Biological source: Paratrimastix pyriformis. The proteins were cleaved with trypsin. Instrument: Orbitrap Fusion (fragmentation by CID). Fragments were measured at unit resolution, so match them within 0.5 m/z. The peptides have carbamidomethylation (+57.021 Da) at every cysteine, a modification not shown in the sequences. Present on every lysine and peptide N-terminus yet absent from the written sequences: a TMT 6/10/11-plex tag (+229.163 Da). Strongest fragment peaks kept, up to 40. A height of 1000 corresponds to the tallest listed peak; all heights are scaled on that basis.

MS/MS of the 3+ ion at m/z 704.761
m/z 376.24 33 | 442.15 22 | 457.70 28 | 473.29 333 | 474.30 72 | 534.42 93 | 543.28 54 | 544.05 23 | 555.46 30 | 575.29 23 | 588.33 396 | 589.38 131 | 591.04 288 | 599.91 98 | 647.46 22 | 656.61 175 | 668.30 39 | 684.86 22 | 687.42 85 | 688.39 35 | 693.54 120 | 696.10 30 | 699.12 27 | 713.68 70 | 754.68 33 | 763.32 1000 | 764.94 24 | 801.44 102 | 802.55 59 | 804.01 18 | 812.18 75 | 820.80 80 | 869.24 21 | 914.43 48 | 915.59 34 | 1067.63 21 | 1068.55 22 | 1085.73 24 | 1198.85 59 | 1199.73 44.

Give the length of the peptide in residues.
Its length is 15 residues.

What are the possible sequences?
{"LLVLTDNSILNVDPK": "99%"}

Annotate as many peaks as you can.
376.24 = y1, 457.70 = y6++, 473.29 = y2, 474.30 = y2 isotope, 534.42 = b8-H2O++, 543.28 = b8++, 555.46 = b3, 588.33 = y3, 589.38 = y3 isotope, 591.04 = b9-H2O++, 599.91 = b9++, 647.46 = b10-H2O++, 656.61 = b10++, 687.42 = y4, 688.39 = y4 isotope, 763.32 = b12++, 801.44 = y5, 802.55 = y5 isotope, 914.43 = y6, 915.59 = y6 isotope, 1067.63 = b8-H2O, 1068.55 = b8-NH3, 1085.73 = b8

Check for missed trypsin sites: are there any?
No site was missed.